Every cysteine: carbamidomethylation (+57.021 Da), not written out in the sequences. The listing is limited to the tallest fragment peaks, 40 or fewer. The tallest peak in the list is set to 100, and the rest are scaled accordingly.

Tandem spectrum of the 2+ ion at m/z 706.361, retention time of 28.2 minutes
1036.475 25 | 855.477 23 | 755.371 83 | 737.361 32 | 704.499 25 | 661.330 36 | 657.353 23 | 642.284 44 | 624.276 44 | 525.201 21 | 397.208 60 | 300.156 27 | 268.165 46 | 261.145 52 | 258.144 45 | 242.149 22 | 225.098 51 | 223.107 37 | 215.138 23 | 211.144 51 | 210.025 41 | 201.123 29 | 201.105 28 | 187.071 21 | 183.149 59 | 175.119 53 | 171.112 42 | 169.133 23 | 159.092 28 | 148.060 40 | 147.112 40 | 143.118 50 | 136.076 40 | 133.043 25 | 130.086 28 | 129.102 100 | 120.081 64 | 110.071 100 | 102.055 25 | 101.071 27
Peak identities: 102.055: Imm-E, 110.071: Imm-H, 148.060: y1, 225.098: b2, 261.145: y2, 268.165: int PLG, 300.156: int LGE, 397.208: int PLGE, 525.201: b6-H2O, 624.276: b7-H2O, 642.284: b7, 657.353: y6, 737.361: b8-H2O, 755.371: b8
Top hit: SHSSGSVLPLGELE - fairly high, 90%
Molecular formula: C60H98N16O23
Share of listed intensity explained: 40%
Backbone bonds with an ion: 5 of 13
Protein: Macrophage colony-stimulating factor 1 (CSF1, P09603)
Protein positions: 428-441
Organism: Homo sapiens
Residues whose order the peaks leave open: S1-H2, S3-V7, P9-E12

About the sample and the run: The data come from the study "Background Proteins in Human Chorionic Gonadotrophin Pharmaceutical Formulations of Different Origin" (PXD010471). The sample is from Homo sapiens. Protein digestion was performed with trypsin. The instrument was Q Exactive, and the fragmentation method was HCD.